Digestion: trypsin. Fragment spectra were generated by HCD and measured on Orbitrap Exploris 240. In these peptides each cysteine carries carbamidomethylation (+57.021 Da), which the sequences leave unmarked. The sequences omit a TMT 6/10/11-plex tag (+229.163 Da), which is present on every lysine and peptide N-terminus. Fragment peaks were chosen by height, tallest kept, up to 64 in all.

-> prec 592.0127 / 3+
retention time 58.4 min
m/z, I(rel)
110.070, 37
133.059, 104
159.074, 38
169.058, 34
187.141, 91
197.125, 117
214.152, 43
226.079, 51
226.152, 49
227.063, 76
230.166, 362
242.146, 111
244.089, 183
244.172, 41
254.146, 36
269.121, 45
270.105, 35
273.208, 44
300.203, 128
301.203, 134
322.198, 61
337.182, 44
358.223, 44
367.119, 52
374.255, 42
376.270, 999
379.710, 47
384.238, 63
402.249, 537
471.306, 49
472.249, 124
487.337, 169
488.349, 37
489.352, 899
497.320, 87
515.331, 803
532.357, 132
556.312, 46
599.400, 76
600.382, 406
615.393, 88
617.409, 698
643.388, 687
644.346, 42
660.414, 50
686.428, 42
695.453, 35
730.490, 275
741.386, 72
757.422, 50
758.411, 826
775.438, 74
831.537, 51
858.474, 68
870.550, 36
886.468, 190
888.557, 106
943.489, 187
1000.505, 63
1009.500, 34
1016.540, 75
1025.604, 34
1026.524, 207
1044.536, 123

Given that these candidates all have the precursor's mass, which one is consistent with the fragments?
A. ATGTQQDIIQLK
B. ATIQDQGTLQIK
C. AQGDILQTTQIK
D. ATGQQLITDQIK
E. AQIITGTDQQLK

B
In terms of matched b and y ions, the counts are 7 for A, 14 for B, 4 for C, 5 for D and 4 for E.

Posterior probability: 0.99
Fragment annotation: 376.270 is y1; 489.352 is y2; 617.409 is y3; 730.490 is y4; 831.537 is y5; 888.557 is y6; 301.203 is b1; 402.249 is b2; 515.331 is b3; 643.388 is b4; 758.411 is b5; 886.468 is b6; 943.489 is b7; 1044.536 is b8; 599.400 is y3-H2O; 600.382 is y3-NH3; 870.550 is y6-H2O; 384.238 is b2-H2O; 497.320 is b3-H2O; 741.386 is b5-NH3; 1026.524 is b8-H2O; 273.208 is a1; 374.255 is a2; 487.337 is a3; 615.393 is a4; 858.474 is a6; 1016.540 is a8; 159.074 is GT internal; 214.152 is IQ-CO internal; 242.146 is IQ internal; 244.089 is QD internal; 230.166 is whole tag